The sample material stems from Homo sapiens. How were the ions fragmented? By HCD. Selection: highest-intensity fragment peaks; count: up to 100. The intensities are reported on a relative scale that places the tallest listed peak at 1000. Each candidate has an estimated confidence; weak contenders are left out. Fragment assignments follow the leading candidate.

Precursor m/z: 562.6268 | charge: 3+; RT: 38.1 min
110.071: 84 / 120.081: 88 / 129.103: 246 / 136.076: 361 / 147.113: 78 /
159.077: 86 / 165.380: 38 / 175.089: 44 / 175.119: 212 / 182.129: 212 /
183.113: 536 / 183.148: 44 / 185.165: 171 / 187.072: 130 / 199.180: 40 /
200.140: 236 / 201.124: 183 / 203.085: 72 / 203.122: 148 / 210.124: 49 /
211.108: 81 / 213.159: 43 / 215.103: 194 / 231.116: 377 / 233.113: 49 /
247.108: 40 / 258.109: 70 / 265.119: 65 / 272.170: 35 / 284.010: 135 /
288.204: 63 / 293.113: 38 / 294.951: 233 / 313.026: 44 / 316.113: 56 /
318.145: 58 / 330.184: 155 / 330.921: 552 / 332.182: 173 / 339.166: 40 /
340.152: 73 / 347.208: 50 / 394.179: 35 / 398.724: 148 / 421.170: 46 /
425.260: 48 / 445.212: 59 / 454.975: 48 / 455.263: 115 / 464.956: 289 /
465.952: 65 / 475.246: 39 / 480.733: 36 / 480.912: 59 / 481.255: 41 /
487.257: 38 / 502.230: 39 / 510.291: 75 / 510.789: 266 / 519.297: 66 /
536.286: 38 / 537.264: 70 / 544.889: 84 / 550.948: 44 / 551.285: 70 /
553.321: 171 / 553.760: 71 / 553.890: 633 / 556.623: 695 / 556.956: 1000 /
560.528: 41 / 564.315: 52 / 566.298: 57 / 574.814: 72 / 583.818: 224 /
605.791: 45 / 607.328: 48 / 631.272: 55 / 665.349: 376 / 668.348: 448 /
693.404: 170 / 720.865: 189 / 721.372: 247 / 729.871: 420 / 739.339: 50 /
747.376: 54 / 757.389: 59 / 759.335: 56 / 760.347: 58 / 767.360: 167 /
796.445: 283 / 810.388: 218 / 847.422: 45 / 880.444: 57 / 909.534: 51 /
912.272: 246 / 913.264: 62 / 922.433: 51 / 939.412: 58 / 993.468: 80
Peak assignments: 175.119 is y1+ +R, 288.204 is y2+ +L, 425.260 is y3+ +H, 553.321 is y4+ +Q, 668.348 is y5+ +D, 796.445 is y6+ +K, 398.724 is y6++, 909.534 is y7+ +L, 455.263 is y7++, 519.297 is y8++ +Q, 583.818 is y9++ +E, 665.349 is y10++ +Y, 729.871 is y11++ +E, 510.291 is y8-H2O++, 574.814 is y9-H2O++, 720.865 is y11-H2O++, 210.124 is b2-H2O+, 211.108 is b2-NH3+, 339.166 is b3-H2O+, 340.152 is b3-NH3+, 502.230 is b4-H2O+, 631.272 is b5-H2O+, 759.335 is b6-H2O+, 747.376 is b12-H2O++, 200.140 is a2+, 556.623 is prec-H2O+++, 258.109 is int(EQ), 265.119 is int(EY-CO), 293.113 is int(EY), 421.170 is int(YEQ), 110.071 is Imm-H, 136.076 is Imm-Y, 556.956 is prec-H2O+++ isotope, 721.372 is y11-H2O++ isotope
Plausible peptides: {"QVEYEQLKDQHLR": "very high"}
Modified residues: none
Chemical formula: C73H116N22O24
Theoretical neutral mass: 1684.8533 Da
Explained intensity: 44%
Bonds covered: 11 of 12
Organism: Homo sapiens
Observed mass: 1684.859 Da